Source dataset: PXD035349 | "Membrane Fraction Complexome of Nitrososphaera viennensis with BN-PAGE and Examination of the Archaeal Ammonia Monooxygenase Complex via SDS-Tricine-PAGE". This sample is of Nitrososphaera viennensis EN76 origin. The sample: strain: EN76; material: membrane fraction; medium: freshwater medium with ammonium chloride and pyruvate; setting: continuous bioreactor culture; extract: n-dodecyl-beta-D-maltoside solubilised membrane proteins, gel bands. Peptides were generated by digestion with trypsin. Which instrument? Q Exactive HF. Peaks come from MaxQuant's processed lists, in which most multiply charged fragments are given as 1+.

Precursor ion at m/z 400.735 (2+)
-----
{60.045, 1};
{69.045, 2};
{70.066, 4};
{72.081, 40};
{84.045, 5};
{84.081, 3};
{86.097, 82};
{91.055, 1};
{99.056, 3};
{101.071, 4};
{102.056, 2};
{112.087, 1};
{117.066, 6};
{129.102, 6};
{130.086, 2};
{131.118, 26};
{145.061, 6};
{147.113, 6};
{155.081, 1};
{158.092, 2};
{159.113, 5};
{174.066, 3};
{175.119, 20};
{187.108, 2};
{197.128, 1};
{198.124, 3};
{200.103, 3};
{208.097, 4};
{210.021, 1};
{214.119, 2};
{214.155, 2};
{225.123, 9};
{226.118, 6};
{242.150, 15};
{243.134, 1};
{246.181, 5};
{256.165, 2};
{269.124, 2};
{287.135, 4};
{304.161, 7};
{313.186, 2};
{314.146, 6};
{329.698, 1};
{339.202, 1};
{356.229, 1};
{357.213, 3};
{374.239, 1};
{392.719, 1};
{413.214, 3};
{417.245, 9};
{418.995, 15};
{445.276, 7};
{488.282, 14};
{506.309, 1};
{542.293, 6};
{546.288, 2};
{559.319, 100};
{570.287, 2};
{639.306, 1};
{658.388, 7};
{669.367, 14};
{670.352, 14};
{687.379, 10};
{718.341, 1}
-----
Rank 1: LQAAIER
Match probability: 99%
Lower-ranked matches: none
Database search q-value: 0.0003
Protein match: Putative iron/lead transporter (NVIE_013460, A0A060HJ83)
Location: 215-221
Observed mass: 799.455 Da
Residues the ladder does not order: none
Interpreted peaks:
559.319 y5
86.097 imm(L/I)
175.119 y1
242.150 b2
488.282 y4
670.352 y6-NH3
669.367 y6-H2O
687.379 y6
225.123 b2-NH3
417.245 y3
304.161 y2
542.293 y5-NH3
84.045 imm(E-H2O)
101.071 imm(Q)
287.135 y2-NH3
200.103 internal QA
313.186 b3
214.155 a2
102.056 imm(E)
256.165 internal AAI
158.092 y1-NH3
112.087 imm(R-NH3)
243.134 internal IE